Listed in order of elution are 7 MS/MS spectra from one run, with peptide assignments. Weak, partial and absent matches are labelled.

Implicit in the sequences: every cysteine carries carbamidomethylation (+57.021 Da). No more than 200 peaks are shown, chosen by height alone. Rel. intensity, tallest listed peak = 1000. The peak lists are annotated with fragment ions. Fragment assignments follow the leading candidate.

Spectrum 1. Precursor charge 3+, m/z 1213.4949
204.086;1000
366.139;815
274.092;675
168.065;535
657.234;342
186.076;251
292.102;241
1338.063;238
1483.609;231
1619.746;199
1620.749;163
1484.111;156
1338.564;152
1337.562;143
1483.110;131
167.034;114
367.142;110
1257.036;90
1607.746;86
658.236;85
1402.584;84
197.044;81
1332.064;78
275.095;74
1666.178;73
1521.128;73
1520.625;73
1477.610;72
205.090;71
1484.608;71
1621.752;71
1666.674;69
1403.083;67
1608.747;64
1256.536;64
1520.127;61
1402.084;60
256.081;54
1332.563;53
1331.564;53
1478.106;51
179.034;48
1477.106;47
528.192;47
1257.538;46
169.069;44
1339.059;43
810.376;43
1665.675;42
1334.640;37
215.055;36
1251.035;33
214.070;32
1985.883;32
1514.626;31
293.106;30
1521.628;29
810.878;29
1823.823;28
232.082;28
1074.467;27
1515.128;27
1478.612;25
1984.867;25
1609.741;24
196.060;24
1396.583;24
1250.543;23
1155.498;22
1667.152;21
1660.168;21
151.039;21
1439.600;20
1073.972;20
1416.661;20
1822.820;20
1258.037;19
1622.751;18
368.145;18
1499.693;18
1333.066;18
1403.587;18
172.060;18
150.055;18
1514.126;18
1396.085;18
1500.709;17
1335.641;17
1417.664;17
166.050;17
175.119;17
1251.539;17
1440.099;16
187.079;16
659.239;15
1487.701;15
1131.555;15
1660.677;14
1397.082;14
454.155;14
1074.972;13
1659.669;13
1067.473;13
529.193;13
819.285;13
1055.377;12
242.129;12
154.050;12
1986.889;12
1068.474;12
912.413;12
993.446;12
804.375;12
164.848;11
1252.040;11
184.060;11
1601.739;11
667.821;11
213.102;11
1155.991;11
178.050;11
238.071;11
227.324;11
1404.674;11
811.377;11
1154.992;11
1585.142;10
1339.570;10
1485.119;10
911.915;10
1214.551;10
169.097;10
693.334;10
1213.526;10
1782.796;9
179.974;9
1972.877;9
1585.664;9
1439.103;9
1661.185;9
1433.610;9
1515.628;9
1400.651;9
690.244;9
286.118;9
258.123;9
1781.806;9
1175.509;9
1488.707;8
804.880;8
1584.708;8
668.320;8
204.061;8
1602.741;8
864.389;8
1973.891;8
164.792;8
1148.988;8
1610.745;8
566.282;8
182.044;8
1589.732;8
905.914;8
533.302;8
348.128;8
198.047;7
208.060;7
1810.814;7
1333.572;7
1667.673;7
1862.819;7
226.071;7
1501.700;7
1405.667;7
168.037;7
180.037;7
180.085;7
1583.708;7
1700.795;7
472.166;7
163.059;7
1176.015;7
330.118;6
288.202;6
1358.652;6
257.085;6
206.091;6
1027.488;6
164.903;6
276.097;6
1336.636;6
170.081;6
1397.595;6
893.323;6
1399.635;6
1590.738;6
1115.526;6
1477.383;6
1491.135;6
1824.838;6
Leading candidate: unknown

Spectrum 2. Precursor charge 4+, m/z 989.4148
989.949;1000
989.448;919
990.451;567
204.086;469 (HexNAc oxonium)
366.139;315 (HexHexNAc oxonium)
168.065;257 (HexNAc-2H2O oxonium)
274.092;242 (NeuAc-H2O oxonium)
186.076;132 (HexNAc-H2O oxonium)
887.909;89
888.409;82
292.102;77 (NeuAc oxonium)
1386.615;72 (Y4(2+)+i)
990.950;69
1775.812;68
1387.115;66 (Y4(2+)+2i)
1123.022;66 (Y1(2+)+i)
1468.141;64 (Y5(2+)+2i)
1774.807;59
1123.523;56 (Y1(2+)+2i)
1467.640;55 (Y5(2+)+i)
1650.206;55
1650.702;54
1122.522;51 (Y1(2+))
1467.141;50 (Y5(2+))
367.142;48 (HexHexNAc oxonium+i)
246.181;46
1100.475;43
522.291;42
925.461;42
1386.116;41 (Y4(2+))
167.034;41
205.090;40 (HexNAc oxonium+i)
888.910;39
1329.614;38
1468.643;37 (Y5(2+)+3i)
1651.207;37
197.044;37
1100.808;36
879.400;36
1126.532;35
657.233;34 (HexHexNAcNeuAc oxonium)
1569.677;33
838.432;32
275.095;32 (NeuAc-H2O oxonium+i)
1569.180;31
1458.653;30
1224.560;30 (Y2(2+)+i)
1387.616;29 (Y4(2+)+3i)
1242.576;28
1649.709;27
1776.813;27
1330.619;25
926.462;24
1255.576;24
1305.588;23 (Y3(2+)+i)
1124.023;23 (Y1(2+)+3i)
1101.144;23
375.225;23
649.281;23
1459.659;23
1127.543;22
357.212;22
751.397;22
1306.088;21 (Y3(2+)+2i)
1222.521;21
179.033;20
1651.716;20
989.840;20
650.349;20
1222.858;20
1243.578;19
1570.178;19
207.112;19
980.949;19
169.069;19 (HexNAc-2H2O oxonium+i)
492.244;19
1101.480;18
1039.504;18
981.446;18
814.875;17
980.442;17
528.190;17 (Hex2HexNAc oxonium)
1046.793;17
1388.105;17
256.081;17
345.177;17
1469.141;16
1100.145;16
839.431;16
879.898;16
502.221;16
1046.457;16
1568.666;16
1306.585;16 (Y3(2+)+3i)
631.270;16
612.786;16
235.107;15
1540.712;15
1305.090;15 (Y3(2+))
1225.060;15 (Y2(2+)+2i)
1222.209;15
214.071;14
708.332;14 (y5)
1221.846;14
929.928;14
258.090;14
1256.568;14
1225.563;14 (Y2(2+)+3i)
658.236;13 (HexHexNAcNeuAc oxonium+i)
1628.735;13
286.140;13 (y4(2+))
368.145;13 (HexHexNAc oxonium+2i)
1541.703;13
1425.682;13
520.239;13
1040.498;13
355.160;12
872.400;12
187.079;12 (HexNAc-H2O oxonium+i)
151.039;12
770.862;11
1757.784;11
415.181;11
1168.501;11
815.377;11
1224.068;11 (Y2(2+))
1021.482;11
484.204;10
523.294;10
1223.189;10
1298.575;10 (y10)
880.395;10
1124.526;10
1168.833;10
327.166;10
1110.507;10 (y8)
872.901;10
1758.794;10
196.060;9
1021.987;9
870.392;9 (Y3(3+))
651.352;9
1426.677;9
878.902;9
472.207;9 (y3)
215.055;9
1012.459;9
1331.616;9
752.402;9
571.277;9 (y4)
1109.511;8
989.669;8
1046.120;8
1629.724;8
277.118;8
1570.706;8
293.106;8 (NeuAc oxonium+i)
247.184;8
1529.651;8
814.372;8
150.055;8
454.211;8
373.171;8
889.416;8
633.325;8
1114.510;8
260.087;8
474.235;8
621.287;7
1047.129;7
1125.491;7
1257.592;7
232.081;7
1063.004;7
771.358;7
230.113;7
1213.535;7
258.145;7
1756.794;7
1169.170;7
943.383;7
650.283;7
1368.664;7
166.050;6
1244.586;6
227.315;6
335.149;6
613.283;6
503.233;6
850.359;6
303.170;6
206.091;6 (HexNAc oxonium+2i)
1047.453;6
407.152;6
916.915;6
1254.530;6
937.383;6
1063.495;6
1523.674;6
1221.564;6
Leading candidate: LSDLSIN[+1913.6770]STECLHVHCR (good)
Bond coverage: 5 of 16
Stretches of unproven order: L1-N7, S8-T9, E10-L12, H15-R17

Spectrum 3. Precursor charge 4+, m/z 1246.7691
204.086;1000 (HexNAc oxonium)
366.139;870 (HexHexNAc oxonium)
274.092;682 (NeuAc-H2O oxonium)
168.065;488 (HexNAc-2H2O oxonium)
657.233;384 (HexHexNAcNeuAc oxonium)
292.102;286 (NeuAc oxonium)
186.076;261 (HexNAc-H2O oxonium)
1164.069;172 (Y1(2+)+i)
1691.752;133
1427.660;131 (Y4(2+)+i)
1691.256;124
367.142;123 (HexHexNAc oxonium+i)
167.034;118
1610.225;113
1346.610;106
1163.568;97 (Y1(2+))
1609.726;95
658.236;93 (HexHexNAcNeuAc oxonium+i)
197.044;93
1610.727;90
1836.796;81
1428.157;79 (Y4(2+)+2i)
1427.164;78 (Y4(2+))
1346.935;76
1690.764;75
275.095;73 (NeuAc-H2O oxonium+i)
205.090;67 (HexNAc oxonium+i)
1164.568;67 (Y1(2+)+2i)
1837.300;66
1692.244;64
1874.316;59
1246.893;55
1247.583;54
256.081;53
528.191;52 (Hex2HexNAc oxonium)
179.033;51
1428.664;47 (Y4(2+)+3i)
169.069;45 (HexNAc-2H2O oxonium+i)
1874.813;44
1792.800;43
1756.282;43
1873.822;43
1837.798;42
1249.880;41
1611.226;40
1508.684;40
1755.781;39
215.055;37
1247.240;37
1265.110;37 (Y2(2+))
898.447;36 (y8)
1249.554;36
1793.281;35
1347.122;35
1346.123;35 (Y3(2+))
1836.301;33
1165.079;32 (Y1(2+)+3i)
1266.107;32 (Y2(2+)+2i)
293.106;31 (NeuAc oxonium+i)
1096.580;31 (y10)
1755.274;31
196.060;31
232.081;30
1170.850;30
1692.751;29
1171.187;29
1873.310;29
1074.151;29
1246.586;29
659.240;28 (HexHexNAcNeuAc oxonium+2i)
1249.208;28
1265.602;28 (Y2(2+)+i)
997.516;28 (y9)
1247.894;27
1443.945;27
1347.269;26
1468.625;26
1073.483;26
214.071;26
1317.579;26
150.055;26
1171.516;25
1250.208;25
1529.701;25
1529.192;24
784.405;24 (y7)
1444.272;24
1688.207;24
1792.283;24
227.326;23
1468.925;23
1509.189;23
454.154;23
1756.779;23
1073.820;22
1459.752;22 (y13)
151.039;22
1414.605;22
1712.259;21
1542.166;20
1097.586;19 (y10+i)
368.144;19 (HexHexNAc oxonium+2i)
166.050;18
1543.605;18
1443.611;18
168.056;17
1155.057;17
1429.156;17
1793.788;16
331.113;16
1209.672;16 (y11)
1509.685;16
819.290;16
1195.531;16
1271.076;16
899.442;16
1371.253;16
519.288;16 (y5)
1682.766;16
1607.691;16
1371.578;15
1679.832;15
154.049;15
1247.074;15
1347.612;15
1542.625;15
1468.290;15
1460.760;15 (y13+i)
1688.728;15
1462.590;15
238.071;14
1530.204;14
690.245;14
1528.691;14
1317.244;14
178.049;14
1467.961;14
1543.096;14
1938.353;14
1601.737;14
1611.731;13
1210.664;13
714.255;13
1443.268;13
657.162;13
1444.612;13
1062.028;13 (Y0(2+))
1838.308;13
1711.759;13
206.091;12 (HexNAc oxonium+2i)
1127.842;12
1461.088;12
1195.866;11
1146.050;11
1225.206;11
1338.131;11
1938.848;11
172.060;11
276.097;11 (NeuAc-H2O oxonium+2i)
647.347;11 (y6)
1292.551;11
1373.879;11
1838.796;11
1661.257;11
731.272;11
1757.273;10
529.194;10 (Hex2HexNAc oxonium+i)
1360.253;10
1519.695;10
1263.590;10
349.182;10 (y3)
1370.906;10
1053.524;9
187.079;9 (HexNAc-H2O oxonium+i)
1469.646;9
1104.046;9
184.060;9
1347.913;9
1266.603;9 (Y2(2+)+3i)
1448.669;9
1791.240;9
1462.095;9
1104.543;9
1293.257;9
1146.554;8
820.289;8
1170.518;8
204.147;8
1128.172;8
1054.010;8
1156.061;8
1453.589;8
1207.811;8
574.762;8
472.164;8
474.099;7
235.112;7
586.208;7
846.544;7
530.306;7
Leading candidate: EGYSN[+2861.0001]ISYIVVNHQGISSR (good)
Bond coverage: 9 of 18
Stretches of unproven order: E1-I6, S7-Y8, G15-I16, S17-R19

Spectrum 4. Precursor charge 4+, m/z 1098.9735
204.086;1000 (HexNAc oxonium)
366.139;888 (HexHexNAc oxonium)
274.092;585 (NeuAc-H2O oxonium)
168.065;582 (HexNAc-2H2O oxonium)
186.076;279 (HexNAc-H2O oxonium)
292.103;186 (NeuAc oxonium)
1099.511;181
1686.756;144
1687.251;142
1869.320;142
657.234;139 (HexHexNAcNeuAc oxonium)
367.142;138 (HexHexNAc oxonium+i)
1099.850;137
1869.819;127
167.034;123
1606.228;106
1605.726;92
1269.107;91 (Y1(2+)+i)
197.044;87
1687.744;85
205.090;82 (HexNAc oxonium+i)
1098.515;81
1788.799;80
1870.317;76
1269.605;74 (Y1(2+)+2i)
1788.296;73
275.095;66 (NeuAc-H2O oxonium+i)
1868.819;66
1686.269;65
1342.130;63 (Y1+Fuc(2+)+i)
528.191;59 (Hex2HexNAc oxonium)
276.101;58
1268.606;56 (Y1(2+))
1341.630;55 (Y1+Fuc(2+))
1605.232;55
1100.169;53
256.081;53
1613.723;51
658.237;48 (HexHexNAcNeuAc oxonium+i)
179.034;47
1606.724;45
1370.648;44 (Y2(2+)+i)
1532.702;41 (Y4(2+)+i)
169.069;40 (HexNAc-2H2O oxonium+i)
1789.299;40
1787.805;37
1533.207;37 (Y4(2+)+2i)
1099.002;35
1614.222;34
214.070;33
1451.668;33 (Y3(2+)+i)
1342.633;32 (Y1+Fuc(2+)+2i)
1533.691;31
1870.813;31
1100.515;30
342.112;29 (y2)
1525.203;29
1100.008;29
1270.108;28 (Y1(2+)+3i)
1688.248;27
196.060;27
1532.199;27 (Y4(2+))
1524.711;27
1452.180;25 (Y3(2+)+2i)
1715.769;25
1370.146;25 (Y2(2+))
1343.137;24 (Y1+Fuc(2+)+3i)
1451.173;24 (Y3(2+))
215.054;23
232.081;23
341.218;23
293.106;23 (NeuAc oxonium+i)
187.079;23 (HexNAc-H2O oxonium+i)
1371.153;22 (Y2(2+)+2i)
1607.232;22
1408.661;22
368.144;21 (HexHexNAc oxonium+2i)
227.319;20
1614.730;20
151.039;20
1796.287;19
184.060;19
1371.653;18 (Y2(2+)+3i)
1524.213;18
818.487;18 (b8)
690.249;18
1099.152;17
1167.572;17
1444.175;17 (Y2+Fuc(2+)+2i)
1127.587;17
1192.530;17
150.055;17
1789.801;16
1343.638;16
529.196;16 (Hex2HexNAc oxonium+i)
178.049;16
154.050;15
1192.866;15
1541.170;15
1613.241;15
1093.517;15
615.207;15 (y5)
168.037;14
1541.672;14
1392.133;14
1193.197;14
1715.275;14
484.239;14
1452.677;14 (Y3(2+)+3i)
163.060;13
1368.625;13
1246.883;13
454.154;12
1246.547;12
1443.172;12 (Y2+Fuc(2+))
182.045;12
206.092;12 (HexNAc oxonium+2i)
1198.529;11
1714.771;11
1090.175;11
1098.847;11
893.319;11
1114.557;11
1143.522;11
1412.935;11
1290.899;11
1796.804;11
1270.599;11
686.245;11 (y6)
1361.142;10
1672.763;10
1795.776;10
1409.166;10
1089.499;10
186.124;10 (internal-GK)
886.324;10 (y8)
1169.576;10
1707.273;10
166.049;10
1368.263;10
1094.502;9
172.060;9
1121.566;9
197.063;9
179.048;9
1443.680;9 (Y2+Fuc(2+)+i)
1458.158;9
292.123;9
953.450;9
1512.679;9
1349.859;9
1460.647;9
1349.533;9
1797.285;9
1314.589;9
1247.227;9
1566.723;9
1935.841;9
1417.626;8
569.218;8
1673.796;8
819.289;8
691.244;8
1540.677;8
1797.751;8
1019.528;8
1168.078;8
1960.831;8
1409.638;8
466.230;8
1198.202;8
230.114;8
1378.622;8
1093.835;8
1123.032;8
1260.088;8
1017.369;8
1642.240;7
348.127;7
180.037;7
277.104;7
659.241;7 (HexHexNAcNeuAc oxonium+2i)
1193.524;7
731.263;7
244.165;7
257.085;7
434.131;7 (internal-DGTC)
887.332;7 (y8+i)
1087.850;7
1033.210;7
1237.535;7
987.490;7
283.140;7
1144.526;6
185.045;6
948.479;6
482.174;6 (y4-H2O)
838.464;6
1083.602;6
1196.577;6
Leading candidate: LAGKPTHIN[+2059.7349]VSVVMAEADGTCY (good)
Bond coverage: 5 of 21
Stretches of unproven order: L1-I8, N9-M14, A15-E16, D18-T20, C21-Y22

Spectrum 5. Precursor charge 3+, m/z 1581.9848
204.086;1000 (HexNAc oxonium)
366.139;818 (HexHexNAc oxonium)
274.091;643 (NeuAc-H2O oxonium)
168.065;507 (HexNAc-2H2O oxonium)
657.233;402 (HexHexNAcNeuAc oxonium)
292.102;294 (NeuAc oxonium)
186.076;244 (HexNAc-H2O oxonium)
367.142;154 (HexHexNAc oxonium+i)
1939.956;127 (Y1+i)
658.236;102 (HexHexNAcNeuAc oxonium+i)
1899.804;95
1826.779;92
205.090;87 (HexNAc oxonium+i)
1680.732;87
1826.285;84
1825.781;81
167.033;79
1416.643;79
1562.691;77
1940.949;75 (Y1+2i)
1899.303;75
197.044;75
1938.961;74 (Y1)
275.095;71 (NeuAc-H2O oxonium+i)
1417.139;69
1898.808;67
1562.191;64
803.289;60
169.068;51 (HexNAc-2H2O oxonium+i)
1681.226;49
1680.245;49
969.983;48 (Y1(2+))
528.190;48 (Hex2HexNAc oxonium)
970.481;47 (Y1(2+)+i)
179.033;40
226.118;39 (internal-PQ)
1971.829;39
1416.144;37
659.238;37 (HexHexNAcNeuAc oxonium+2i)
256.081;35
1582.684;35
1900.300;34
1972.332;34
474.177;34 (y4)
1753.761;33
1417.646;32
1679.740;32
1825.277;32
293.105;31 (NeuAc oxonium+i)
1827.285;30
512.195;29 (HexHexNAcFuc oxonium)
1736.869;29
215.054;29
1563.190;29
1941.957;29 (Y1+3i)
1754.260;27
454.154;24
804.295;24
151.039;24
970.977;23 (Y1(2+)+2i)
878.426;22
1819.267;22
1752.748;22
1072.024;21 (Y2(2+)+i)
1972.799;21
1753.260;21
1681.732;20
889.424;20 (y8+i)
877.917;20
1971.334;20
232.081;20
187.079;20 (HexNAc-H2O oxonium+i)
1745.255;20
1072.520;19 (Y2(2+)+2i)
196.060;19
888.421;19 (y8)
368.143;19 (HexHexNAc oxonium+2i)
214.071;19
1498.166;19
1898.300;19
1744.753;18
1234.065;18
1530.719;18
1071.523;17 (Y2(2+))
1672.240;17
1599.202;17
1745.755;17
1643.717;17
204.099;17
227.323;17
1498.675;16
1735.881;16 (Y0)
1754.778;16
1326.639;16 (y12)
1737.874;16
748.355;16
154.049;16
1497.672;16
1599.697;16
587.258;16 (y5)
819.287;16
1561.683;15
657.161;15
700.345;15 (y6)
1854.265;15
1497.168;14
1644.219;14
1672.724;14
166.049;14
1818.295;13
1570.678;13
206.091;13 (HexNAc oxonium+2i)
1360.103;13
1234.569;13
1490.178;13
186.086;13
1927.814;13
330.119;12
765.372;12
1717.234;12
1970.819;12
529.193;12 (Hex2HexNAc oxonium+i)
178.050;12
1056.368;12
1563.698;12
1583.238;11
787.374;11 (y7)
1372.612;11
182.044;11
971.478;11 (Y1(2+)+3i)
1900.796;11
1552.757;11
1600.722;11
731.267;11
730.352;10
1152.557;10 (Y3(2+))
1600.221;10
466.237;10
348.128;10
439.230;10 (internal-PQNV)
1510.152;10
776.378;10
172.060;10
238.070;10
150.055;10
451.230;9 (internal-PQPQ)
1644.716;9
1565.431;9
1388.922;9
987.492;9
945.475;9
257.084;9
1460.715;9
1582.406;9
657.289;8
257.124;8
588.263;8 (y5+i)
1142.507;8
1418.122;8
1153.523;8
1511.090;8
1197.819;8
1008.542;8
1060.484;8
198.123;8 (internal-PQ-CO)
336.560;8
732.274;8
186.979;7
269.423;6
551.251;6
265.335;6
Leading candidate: ALPQPQN[+3007.0580]VTSLLGCTH with an M+1 precursor (good)
Bond coverage: 6 of 15
Stretches of unproven order: A1-Q4, P5-V8, G13-H16

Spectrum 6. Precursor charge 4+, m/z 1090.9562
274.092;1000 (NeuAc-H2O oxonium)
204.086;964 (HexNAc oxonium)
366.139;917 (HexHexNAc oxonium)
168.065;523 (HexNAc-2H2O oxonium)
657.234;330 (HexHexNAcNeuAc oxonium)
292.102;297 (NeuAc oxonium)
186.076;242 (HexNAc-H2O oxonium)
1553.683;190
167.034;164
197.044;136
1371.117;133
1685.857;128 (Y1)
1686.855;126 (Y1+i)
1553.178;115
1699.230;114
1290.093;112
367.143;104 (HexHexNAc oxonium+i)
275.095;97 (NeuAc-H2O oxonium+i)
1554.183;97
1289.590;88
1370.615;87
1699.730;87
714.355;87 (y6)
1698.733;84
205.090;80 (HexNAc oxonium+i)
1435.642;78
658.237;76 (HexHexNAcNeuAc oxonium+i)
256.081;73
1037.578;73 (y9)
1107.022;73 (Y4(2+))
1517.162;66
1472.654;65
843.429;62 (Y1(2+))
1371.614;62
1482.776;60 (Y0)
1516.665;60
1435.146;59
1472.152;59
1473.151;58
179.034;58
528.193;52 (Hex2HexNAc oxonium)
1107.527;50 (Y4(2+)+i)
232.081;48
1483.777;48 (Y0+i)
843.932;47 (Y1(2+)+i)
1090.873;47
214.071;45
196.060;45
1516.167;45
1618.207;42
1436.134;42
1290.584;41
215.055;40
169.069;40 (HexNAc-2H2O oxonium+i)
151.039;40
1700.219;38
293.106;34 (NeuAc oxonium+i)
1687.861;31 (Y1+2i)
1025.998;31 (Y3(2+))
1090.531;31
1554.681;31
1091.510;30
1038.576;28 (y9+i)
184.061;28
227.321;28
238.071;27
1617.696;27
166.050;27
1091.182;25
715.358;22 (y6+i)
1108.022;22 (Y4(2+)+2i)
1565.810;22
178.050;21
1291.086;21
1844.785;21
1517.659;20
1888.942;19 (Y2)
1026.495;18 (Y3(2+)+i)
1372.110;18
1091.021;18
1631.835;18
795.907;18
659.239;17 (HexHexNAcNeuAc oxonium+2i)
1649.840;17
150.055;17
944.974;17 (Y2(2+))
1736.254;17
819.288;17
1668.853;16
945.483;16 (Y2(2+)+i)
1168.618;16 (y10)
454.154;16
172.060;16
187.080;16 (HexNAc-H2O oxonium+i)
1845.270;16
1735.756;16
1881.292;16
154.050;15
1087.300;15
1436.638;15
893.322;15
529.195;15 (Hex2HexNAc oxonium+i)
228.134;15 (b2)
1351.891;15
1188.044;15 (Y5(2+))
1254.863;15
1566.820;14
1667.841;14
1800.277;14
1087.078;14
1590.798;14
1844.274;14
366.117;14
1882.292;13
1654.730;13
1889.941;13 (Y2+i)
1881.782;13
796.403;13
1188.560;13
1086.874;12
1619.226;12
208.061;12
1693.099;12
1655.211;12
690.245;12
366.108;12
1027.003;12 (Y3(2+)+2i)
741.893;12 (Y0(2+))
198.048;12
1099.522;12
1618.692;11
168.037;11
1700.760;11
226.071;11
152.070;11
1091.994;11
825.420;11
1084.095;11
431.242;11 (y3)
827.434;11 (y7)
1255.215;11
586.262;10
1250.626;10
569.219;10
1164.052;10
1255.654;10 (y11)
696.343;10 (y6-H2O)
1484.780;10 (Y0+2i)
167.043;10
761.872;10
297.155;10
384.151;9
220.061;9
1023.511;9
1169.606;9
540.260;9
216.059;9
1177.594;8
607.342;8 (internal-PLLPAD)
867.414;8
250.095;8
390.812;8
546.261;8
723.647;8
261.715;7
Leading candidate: NLSMPLLPADFHK plus an N-glycan near 2878 Da; its composition is open (good)

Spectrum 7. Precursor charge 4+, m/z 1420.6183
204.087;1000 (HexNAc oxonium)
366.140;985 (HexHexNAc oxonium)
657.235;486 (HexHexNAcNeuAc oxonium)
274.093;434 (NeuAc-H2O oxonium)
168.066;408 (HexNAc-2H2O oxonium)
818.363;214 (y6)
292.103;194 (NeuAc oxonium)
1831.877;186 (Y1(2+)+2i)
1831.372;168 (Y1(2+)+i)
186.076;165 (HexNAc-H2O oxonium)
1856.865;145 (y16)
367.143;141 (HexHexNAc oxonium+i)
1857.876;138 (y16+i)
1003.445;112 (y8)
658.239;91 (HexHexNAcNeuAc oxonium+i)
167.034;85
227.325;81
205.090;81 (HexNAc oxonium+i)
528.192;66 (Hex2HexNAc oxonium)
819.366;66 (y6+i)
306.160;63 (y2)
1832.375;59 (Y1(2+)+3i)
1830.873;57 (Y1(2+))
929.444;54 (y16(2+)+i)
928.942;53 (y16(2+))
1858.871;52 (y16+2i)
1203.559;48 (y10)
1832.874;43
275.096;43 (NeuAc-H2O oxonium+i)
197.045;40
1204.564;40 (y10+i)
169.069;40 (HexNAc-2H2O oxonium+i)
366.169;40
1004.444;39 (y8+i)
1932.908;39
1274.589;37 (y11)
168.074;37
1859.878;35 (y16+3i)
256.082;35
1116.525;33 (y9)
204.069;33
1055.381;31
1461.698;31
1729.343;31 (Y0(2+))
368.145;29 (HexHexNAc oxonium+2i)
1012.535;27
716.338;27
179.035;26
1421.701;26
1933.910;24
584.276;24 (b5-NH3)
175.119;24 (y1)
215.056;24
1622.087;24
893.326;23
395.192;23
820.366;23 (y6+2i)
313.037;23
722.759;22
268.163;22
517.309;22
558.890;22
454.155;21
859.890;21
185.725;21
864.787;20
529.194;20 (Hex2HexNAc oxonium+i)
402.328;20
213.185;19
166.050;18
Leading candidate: QLDMLDLSNNSLASVPEGLWASLGQPNWDMR plus an N-glycan near 2222 Da; its composition is open (good)

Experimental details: Conditions of this sample: material: plasma. Protease used: trypsin. Fragmented using HCD.